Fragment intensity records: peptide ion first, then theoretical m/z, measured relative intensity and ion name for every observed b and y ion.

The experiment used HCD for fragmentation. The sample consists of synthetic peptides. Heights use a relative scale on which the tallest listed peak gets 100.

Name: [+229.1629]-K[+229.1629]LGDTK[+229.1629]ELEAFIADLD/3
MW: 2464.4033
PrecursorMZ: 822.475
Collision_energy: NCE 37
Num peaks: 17
247.129 19 y2
294.218 5 b1++
350.760 2 b2++
436.784 26 b4++
487.308 18 b5++
587.428 9 b1
665.937 9 b6++
700.512 4 b2
730.458 28 b7++
787.000 19 b8++
851.521 84 b9++
872.561 19 b4
887.040 100 b10++
960.574 82 b11++
1017.116 11 b12++
1052.635 4 b13++
1110.148 33 b14++

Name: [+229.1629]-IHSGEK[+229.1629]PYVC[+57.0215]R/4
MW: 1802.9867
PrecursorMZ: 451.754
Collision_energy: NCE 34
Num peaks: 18
175.119 20 y1
240.660 71 b2++
284.176 28 b3++
312.687 21 b4++
335.150 11 y2
343.254 82 b1
347.671 21 y5++
370.894 20 b6+++
377.208 48 b5++
434.218 28 y3
480.313 48 b2
526.300 35 y6++
555.837 28 b6++
590.821 21 y7++
597.281 42 y4
619.332 64 y8++
662.848 71 y9++
694.334 100 y5

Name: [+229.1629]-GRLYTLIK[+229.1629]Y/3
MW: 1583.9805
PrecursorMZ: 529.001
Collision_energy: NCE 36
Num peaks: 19
182.081 5 y1
222.150 11 b2++
278.692 2 b3++
287.192 2 b1
360.224 3 b4++
410.748 9 b5++
443.293 2 b2
467.290 15 b6++
523.832 16 b7++
539.339 100 y2
652.423 45 y3
719.440 3 b4
765.507 23 y4
820.488 3 b5
866.555 12 y5
933.572 14 b6
1029.618 10 y6
1046.656 14 b7
1142.702 2 y7

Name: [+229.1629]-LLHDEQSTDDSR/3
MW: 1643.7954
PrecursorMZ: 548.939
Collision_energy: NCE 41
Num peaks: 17
175.119 24 y1
262.151 86 y2
297.202 36 b3++
343.254 55 b1
354.716 74 b4++
377.178 20 y3
419.237 16 b5++
456.338 100 b2
492.205 7 y4
593.253 8 y5
593.397 12 b3
680.285 28 y6
708.424 18 b4
808.343 4 y7
837.467 5 b5
937.386 4 y8
1052.413 3 y9

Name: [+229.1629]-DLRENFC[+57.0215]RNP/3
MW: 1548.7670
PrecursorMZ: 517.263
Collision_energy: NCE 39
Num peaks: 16
116.071 31 y1
307.695 9 b3++
345.197 100 b1
372.216 3 b4++
386.215 6 y3
429.238 12 b5++
458.281 14 b2
502.772 12 b6++
546.245 21 y4
546.754 9 y8++
582.787 10 b7++
603.296 60 y9++
660.838 10 b8++
693.314 8 y5
807.357 5 y6
936.399 7 y7

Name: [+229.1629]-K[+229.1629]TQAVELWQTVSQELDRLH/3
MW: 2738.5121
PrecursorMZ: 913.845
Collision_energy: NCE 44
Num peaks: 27
156.077 34 y1
269.161 6 y2
294.218 2 b1++
344.742 4 b2++
408.771 29 b3++
425.262 17 y3
444.289 38 b4++
493.824 36 b5++
540.289 3 y4
558.345 100 b6++
587.428 11 b1
614.887 27 b7++
653.373 6 y5
688.476 4 b2
707.927 5 b8++
771.956 2 b9++
782.416 6 y6
816.534 8 b3
887.571 13 b4
910.474 4 y7
986.640 10 b5
997.506 13 y8
1096.575 7 y9
1115.682 18 b6
1197.622 8 y10
1228.767 9 b7
1325.681 5 y11

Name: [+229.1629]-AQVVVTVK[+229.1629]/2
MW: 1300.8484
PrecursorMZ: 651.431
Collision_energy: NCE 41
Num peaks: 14
301.207 57 b1
376.276 60 y1
429.266 100 b2
475.344 27 y2
528.334 80 b3
576.392 48 y3
627.403 75 b4
675.460 34 y4
726.471 36 b5
774.529 25 y5
827.519 19 b6
873.597 10 y6
926.587 3 b7
1001.656 5 y7

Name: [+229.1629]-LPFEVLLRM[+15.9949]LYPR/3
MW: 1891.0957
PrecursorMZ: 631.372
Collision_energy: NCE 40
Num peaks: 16
175.119 34 y1
272.172 26 y2
343.254 100 b1
435.235 14 y3
440.307 4 b2
548.319 18 y4
587.375 32 b3
588.850 2 y9++
599.381 16 b8++
672.899 2 b9++
716.418 80 b4
729.441 3 b10++
775.432 2 y12++
815.486 45 b5
928.570 18 b6
1041.655 8 b7

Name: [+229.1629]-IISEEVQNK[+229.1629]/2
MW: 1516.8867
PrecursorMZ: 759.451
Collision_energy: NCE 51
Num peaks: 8
343.254 100 b1
376.276 13 y1
456.338 32 b2
490.319 8 y2
543.370 28 b3
618.377 3 y3
672.413 19 b4
801.456 9 b5

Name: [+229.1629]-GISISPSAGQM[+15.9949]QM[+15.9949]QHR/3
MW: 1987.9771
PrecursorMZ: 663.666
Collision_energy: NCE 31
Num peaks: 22
175.119 20 y1
312.178 14 y2
400.276 3 b2
431.687 3 y6++
440.236 9 y3
487.308 17 b3
524.227 11 y8++
559.745 10 y9++
587.272 8 y4
600.392 44 b4
651.788 18 y11++
687.424 100 b5
695.304 3 y12++
715.330 12 y5
862.366 14 y6
871.509 22 b7
942.546 20 b8
999.567 12 b9
1047.446 10 y8
1127.626 8 b10
1205.515 3 y10
1302.568 3 y11

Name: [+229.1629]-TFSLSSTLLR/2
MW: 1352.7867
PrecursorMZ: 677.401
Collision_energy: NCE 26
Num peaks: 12
175.119 100 y1
331.218 57 b1
478.286 27 b2
565.318 21 b3
765.434 17 b5
789.483 19 y7
852.466 17 b6
876.515 35 y8
953.514 35 b7
1023.583 72 y9
1066.598 46 b8
1179.682 63 b9

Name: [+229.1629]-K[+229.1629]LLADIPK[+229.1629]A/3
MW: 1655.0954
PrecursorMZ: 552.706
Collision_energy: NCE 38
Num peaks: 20
272.686 5 y3++
294.218 7 b1++
350.760 13 b2++
407.302 19 b3++
442.820 8 b4++
447.313 5 y2
500.334 100 b5++
544.366 48 y3
556.876 17 b6++
587.428 2 b1
605.402 1 b7++
657.450 17 y4
700.512 1 b2
772.477 4 y5
813.596 1 b3
843.514 8 y6
956.598 3 y7
999.660 11 b5
1069.682 1 y8
1112.744 5 b6

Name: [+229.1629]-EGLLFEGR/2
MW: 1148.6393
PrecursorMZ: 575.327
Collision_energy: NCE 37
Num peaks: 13
175.119 33 y1
232.140 100 y2
359.213 23 b1
361.183 6 y3
416.234 19 b2
508.251 10 y4
529.318 66 b3
621.336 11 y5
642.402 92 b4
734.420 6 y6
789.471 41 b5
791.441 44 y7
918.513 40 b6